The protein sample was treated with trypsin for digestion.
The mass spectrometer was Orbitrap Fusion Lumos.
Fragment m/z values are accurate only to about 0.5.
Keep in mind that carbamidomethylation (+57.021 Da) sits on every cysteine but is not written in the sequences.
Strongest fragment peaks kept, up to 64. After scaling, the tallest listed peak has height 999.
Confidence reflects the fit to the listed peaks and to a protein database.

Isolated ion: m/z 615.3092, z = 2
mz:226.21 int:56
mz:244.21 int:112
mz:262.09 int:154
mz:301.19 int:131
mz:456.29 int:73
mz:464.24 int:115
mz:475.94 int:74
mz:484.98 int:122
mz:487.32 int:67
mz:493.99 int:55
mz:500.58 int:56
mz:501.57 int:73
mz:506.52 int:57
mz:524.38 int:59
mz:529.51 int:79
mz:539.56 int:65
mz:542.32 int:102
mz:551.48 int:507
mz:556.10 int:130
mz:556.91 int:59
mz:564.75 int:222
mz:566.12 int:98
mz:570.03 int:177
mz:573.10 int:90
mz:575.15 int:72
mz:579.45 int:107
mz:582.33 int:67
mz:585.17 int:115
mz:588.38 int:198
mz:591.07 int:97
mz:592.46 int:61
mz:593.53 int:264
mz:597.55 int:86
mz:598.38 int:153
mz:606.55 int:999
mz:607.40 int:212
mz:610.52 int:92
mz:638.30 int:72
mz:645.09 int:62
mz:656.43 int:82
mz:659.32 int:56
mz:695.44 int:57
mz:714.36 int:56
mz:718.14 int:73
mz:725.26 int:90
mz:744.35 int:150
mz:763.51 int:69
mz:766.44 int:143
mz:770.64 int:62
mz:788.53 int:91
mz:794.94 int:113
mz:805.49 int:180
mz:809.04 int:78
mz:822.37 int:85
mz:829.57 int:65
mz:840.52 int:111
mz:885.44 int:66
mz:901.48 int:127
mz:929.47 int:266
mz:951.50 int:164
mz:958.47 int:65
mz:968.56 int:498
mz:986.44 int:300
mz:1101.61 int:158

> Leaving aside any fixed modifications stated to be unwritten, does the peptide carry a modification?
No reportable modification.

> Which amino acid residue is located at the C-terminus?
Lysine, K.

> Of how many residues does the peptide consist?
The peptide has 10 residues.

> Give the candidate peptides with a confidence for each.
TCYGRKYGPK
Probability: 99%

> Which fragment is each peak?
244.21 [y2]; 301.19 [y3]; 464.24 [y4]; 592.46 [y5]; 805.49 [y7]; 968.56 [y8]; 564.75 [y9++]; 262.09 [b2]; 638.30 [b5]; 766.44 [b6]; 929.47 [b7]; 986.44 [b8]; 542.32 [b9++]; 226.21 [y2-H2O]; 951.50 [y8-NH3]; 901.48 [a7]; 958.47 [a8]; 606.55 [p-H2O++]